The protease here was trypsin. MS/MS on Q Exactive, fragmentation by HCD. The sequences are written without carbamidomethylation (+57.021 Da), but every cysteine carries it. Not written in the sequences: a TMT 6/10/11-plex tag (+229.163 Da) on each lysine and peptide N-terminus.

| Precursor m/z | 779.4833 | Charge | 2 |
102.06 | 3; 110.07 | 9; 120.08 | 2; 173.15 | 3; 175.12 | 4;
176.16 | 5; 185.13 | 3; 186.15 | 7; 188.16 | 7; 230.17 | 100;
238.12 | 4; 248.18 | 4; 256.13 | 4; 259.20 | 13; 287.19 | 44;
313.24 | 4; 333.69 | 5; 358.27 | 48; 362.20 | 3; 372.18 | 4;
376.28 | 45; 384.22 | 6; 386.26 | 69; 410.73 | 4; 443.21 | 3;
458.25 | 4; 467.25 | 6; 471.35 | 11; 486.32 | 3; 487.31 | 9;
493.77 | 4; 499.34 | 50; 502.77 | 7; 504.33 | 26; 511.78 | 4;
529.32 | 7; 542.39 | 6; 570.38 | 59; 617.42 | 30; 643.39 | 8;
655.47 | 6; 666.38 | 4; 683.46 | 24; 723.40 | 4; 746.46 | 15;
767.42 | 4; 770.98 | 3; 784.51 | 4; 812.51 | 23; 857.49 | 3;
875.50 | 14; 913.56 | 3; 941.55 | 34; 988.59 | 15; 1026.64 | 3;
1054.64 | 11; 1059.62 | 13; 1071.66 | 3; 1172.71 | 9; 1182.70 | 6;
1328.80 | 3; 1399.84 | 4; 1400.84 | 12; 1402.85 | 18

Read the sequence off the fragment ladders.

With m/z 779.4833 and charge 2+, the precursor has a neutral mass of 1556.952 Da.

y series (read from the C-terminus; start 19.018, water plus a proton):
y1 376.28: +357.26 = K(+229.16)
y2 504.33: +128.05 = Q
y3 617.42: +113.09 = L/I
y4 746.46: +129.04 = E
y5 875.50: +129.04 = E
y6 988.59: +113.09 = L/I
y7 1059.62: +71.03 = A
y8 1172.71: +113.09 = L/I
Final y -> MH+: 385.25 = a gap consistent with R, or G + V, after taking off the terminal +229.16

Beginning at a proton (1.007), read the b ions from the N-terminus:
b1 287.19: +286.18 = G with the terminal +229.16
b2 386.26: +99.07 = V
b3 499.34: +113.08 = L/I
b4 570.38: +71.04 = A
b5 683.46: +113.08 = L/I
b6 812.51: +129.05 = E
b7 941.55: +129.04 = E
b8 1054.64: +113.09 = L/I
b9 1182.70: +128.06 = Q
Delta (MH+ - H2O - last b): 357.25 = K(+229.16)

Result: GVLALEELQK, 1556.954 Da (calculated). These steps cannot tell L from I.

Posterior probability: 99%
Fragment ions:
* 102.06 = E immonium
* 185.13 = int(LA)
* 230.17 = tag ion
* 259.20 = a1
* 287.19 = b1
* 358.27 = a2
* 372.18 = int(LEE)
* 376.28 = y1
* 386.26 = b2
* 443.21 = int(ALEE)
* 471.35 = a3
* 486.32 = y2-H2O
* 487.31 = y2-NH3
* 499.34 = b3
* 504.33 = y2
* 542.39 = a4
* 570.38 = b4
* 617.42 = y3
* 655.47 = a5
* 683.46 = b5
* 746.46 = y4
* 784.51 = a6
* 812.51 = b6
* 857.49 = y5-H2O
* 875.50 = y5
* 913.56 = a7
* 941.55 = b7
* 988.59 = y6
* 1026.64 = a8
* 1054.64 = b8
* 1059.62 = y7
* 1172.71 = y8
* 1182.70 = b9